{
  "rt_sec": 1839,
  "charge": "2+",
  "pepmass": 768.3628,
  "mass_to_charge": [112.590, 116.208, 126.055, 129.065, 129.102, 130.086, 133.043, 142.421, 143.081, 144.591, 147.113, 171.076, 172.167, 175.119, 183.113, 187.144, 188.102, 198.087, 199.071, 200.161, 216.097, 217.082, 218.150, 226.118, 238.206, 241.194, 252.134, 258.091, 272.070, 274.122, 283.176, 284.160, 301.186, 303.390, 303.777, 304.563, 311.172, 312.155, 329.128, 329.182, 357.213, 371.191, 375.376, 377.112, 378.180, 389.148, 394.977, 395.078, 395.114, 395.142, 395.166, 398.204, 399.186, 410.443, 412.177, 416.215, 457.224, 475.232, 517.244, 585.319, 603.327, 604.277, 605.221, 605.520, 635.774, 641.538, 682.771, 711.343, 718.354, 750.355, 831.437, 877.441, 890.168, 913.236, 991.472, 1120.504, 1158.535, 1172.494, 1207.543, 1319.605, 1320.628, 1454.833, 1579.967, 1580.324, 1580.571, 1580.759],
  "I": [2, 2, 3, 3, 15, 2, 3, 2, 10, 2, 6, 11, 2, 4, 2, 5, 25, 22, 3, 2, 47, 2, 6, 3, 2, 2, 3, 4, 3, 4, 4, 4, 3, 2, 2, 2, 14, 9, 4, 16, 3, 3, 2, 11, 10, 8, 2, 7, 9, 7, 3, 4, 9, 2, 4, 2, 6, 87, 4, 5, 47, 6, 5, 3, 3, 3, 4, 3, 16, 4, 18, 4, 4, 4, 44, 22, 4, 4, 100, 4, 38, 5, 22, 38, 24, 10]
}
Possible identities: {"[Carbamidomethyl]-ASISENRSVMNDR": "60%", "[Carbamidomethyl]-ASIESNRSVMNDR": "10%"}
Two adjacent residues could be the other way round.
Neutral mass: 1534.711 Da
Assigned peaks (first sequence): y(1) at 175.119; y(8) at 991.472; y(9) at 1120.504; y(10) at 1207.543; y(10)^2+ at 604.277; y(11) at 1320.628; b(1) at 129.065; b(2) at 216.097; b(3) at 329.182; b(4) at 416.215; b(2)-H2O at 198.087; b(3)-H2O at 311.172; b(4)-H2O at 398.204; a(2) at 188.102; a(3) at 301.186; internal SE-H2O at 199.071; internal SE at 217.082

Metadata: The biological source of the sample is Schistosoma mansoni. Experimental condition: material: esophageal fragment of adult worm; time: adult, 45 days after mouse infection. Proteins were digested with trypsin. What were the spectra measured on? Q Exactive HF.